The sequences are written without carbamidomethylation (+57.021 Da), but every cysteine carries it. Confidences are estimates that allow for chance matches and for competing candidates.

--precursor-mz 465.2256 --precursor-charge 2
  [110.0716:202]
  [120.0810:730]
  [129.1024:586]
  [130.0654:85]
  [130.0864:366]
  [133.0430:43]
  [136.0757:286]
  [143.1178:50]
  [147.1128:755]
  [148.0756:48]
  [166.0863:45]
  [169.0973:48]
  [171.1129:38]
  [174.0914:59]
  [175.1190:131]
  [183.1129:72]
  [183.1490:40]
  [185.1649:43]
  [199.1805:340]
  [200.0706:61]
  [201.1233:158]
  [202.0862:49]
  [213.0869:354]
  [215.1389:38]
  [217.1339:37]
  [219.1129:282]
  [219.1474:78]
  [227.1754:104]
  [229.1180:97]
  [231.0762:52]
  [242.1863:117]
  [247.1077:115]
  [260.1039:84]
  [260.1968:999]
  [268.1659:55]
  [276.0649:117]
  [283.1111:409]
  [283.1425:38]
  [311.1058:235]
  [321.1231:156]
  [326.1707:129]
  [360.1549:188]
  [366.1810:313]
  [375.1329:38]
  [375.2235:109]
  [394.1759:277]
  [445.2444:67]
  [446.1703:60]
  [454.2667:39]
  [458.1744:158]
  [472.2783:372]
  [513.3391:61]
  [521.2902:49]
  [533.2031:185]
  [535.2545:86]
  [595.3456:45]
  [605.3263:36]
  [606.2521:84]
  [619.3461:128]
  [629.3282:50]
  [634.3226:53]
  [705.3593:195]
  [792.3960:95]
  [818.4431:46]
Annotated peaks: 147.1128 is y1 +K, 260.1968 is y2 +I, 375.2235 is y3 +D, 472.2783 is y4 +P, 619.3461 is y5 +F, 311.1058 is b2 +M[Oxidation]Y, 458.1744 is b3 +F, 129.1024 is y1-H2O, 130.0864 is y1-NH3, 242.1863 is y2-H2O, 454.2667 is y4-H2O, 247.1077 is b2-CH4SO, 394.1759 is b3-CH4SO, 606.2521 is b5-CH4SO, 283.1111 is a2, 201.1233 is int(DI-CO), 213.0869 is int(PD), 229.1180 is int(DI), 326.1707 is int(PDI), 360.1549 is int(FPD), 120.0810 is imm F, 136.0757 is imm Y
Call: M[Oxidation]YFPDIK
Certainty: 0.99
Modified residues: oxidation on M1 | Formula: C44H64N8O12S | Monoisotopic mass: 928.4364 Da | Error: +0.2 ppm | Intensity explained: 64% | Bond coverage: 5 of 6 | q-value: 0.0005 | Neutral mass: 928.437 Da | Order not shown by the fragments: M1-Y2

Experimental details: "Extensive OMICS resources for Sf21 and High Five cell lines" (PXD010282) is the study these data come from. The study covers Spodoptera frugiperda and Trichoplusia ni. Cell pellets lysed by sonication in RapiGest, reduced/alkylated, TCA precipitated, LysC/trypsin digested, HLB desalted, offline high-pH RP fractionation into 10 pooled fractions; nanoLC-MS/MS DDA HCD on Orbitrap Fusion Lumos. Conditions of this sample: strain: Sf21; material: cells; extract: tryptic peptides, high pH reversed-phase prefractionated; method: MaxQuant Andromeda peak list, HCD FTMS. enzyme=trypsin. Fragments with a clear isotope pattern were recalculated as singly charged ions.